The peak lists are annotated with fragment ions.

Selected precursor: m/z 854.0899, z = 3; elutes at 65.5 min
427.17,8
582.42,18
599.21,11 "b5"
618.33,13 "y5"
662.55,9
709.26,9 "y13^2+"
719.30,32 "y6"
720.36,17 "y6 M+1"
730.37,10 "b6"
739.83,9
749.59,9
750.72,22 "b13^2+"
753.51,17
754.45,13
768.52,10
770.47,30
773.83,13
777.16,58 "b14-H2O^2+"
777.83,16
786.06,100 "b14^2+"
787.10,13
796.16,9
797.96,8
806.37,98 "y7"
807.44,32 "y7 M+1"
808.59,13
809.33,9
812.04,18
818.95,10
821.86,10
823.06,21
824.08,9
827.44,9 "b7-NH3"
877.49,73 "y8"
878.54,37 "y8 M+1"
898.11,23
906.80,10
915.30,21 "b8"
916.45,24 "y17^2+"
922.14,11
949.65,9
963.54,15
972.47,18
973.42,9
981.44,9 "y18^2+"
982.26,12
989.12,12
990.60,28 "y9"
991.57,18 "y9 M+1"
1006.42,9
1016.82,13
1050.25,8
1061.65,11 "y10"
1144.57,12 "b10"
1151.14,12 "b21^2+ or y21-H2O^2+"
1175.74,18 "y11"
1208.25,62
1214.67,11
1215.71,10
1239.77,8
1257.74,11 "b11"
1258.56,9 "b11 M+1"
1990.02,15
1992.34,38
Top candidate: QIEDIMNATQIQNALASTDDQIK
Match confidence: 99%
Also possible: none
Chemical formula: C106H178N30O41S
Precursor mass error: -0.3 ppm
Bonds covered: 12 of 22
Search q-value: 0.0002
Source protein: Paraflagellar rod protein 3 (TCDM_07792, V5BDW8)
Protein positions: 165-187
Taxon: Trypanosoma cruzi
Neutral mass: 2559.248 Da
Order not shown by the fragments: Q1-I5, N7-A8, T9-Q10, D19-K23

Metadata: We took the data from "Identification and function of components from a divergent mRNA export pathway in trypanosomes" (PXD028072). This sample is of Trypanosoma cruzi Dm28c origin. The sample: strain: Dm28c; genotype: wild type. Peptides were produced with trypsin as the protease. Acquisition instrument: LTQ Orbitrap XL ETD. Fragments were measured at unit resolution, so match them within 0.5 m/z.